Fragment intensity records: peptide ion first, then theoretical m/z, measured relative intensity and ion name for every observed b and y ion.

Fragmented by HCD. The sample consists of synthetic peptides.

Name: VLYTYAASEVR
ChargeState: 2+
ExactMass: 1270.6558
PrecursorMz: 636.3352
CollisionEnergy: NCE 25
mz_values: [1059.5105, 795.3995, 632.3362, 896.4472, 213.1598, 561.2991, 490.2620, 530.2589, 376.2231, 477.2708, 403.2299, 398.2034, 1172.5946, 640.3341, 175.1190, 274.1874, 782.4083, 586.8010, 448.7273, 711.3712]
intensity_values: [100, 76, 75, 75, 65, 42, 24, 20, 16, 16, 6, 6, 6, 6, 5, 5, 2, 2, 1, 1]
ion: ["y9", "y7", "y6", "y8", "b2", "y5", "y4", "y9++", "b3", "b4", "y3", "y7++", "y10", "b5", "y1", "y2", "b7", "y10++", "y8++", "b6"]

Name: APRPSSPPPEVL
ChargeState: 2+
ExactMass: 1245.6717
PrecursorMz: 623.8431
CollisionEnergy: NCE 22
mz_values: [558.2958, 508.7616, 1016.5160, 596.3151, 651.3712, 231.1703, 395.7140, 554.3184, 444.2403, 325.1983, 922.4880, 790.4206, 457.2657, 1115.5844, 347.1876, 693.3679, 132.1019, 738.4033, 588.3246, 1078.5891]
intensity_values: [100, 36, 21, 19, 17, 11, 7, 4, 4, 4, 3, 3, 2, 2, 2, 1, 1, 1, 1, 1]
ion: ["b11++", "b10++", "b10", "b6", "y6", "y2", "b8++", "y5", "b9++", "b3", "y9", "b8", "y4", "b11", "b7++", "b7", "y1", "y7", "y11++", "y10"]

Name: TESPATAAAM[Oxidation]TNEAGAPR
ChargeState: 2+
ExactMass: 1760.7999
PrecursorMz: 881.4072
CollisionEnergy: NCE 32
mz_values: [1104.5103, 1033.4731, 1175.5474, 722.8461, 815.4006, 962.4360, 272.1717, 714.3529, 1276.5950, 231.0975, 471.2674, 400.2303, 318.1296, 1444.6849, 1347.6321, 600.3100, 343.2088, 766.3621, 658.3043, 486.2195, 729.3414, 638.8011, 587.2672, 175.1190, 1531.7169, 415.1823, 800.3785, 588.2773, 552.7587, 517.2402, 947.4139, 481.7216, 674.3197]
intensity_values: [100, 87, 67, 61, 53, 47, 47, 44, 41, 41, 34, 29, 23, 16, 14, 12, 10, 10, 10, 9, 7, 7, 7, 5, 5, 5, 4, 3, 3, 2, 2, 1, 1]
ion: ["y11", "y10", "y12", "y15++", "y8", "y9", "y2", "y7", "y13", "b2", "y5", "y4", "b3", "y15", "y14", "y6", "y3", "y16++", "b7", "b5", "b8", "y13++", "b6", "y1", "y16", "b4", "b9", "y12++", "y11++", "y10++", "b10", "y9++", "y14++"]

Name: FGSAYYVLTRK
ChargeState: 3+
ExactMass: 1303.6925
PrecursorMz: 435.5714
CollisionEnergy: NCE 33
mz_values: [517.3456, 616.4141, 779.4774, 404.2616, 942.5407, 471.7740, 579.3193, 205.0972, 390.2423, 147.1128, 526.2296, 550.8086, 507.2926, 292.1292, 303.2139, 259.1765, 363.1663, 308.7107, 1013.5778, 689.2930]
intensity_values: [100, 77, 59, 37, 18, 16, 16, 14, 12, 9, 8, 7, 6, 6, 6, 5, 4, 3, 3, 3]
ion: ["y4", "y5", "y6", "y3", "y7", "y7++", "y10++", "b2", "y6++", "y1", "b5", "y9++", "y8++", "b3", "y2", "y4++", "b4", "y5++", "y8", "b6"]

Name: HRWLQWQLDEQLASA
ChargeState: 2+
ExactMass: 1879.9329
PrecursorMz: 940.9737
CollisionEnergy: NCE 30
mz_values: [632.3227, 518.2672, 696.8440, 760.8733, 721.3893, 593.3307, 294.1673, 907.4686, 574.8093, 177.0870, 817.4153, 480.2466, 248.1241]
intensity_values: [100, 77, 75, 72, 63, 40, 40, 31, 31, 25, 16, 8, 7]
ion: ["b9++", "b7++", "b10++", "b11++", "b5", "b4", "b2", "b6", "b8++", "y2", "b12++", "b3", "y3"]

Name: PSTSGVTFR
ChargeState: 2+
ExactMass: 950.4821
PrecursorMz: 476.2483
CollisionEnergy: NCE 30
mz_values: [854.4366, 767.4046, 666.3569, 185.0921, 579.3250, 423.2350, 175.1190, 522.3035, 286.1397, 373.1718, 777.3777, 384.2060, 322.1874]
intensity_values: [100, 77, 43, 26, 25, 11, 9, 7, 4, 2, 2, 2, 2]
ion: ["y8", "y7", "y6", "b2", "y5", "y3", "y1", "y4", "b3", "b4", "b8", "y7++", "y2"]

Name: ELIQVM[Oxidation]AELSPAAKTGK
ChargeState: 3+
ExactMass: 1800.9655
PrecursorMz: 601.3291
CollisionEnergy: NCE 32
mz_values: [672.4039, 243.1339, 336.7056, 759.4359, 659.8554, 780.4267, 872.5200, 723.8847, 610.3212, 380.2216, 1072.5997, 575.3511, 504.3140, 305.1819, 1001.5626, 930.4601, 801.4175, 433.2769, 730.3804, 536.8035, 583.3450, 1219.6351, 356.2180, 204.1343, 484.2766, 147.1128, 1318.7035, 501.2849, 436.7636]
intensity_values: [100, 69, 63, 50, 42, 37, 28, 27, 25, 18, 16, 15, 15, 14, 13, 12, 10, 10, 10, 8, 8, 8, 7, 6, 6, 6, 5, 3, 3]
ion: ["y7", "b2", "y7++", "y8", "y13++", "y15++", "y9", "y14++", "y12++", "y8++", "y11", "y6", "y5", "y3", "y10", "b8", "b7", "y4", "b6", "y11++", "b5", "y12", "b3", "y2", "b4", "y1", "y13", "y10++", "y9++"]